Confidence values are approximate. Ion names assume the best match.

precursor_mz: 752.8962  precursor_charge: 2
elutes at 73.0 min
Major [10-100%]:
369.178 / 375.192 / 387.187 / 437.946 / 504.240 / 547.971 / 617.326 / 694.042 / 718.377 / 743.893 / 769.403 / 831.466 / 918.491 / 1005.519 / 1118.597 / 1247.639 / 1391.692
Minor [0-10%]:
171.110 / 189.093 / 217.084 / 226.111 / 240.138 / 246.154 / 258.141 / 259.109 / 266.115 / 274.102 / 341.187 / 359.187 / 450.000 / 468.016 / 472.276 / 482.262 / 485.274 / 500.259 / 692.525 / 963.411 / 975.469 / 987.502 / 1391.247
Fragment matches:
mz,ion
246.154,y2
375.192,y3
504.240,y4
617.326,y5
718.377,y6
831.466,y7
918.491,y8
1005.519,y9
1118.597,y10
1247.639,y11
1391.692,y13
171.110,b2
258.141,b3
387.187,b4
987.502,y9-H2O
240.138,b3-H2O
369.178,b4-H2O
482.262,b5-H2O
769.403,b8-H2O
743.893,prec-H2O++
274.102,GSE internal
Putative peptide: IGSEISSLTLEEAR
Probability: 99%
PTMs: none
Elemental formula: C63H109N17O25
Calculated mass: 1503.7781 Da
Mass error: -0.1 ppm
Explained intensity: 74%
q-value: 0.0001
Neutral mass: 1503.778 Da
Order not fixed by the main ion series: A13-R14

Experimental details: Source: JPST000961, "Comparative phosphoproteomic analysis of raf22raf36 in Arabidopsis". This one is from Arabidopsis thaliana. Digestion was done with trypsin. MS used: TripleTOF 5600.